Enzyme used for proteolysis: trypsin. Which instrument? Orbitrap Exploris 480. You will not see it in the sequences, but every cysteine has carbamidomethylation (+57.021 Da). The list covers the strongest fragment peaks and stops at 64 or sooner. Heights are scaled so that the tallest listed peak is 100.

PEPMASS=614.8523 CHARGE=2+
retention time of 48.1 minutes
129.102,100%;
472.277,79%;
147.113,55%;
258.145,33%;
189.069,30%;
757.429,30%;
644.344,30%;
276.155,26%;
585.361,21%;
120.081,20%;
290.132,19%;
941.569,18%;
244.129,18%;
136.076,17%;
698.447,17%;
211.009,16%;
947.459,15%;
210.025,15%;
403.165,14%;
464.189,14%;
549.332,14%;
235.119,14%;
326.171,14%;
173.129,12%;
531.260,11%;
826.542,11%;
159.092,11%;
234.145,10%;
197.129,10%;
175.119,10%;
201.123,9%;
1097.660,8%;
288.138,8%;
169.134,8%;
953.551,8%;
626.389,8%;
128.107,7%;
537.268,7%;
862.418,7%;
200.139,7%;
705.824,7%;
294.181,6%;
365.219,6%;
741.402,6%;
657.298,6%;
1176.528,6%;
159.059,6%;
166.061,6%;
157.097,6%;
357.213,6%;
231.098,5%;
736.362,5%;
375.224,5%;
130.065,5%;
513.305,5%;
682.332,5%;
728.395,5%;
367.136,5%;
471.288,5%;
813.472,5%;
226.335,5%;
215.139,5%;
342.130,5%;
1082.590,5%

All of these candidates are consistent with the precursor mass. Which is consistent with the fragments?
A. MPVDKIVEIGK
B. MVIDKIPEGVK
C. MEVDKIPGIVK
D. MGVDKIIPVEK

D, MGVDKIIPVEK. Matches (b and y ions) = 4 for A, 4 for B, 4 for C and 19 for D.

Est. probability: 99%
Fragment assignments:
* 129.102 = y1-18
* 147.113 = y1
* 157.097 = internal GV
* 169.134 = internal PV-28
* 189.069 = b2
* 197.129 = internal PV
* 244.129 = internal DK
* 258.145 = y2-18
* 276.155 = y2
* 288.138 = b3
* 326.171 = internal PVE
* 357.213 = y3-18
* 375.224 = y3
* 403.165 = b4
* 471.288 = y8^2
* 472.277 = y4
* 531.260 = b5
* 549.332 = y10^2
* 585.361 = y5
* 644.344 = b6
* 698.447 = y6
* 757.429 = b7
* 826.542 = y7
* 941.569 = y8
* 953.551 = b9
* 1082.590 = b10
* 1097.660 = y10
Further peaks fit a co-eluting peptide: MWDPHNDPNAQGDAFK, 3+, precursor 614.93. Ions: y2 294.181, y3 365.219, y5 537.268, y7 736.362, y9 947.459, y11 1176.528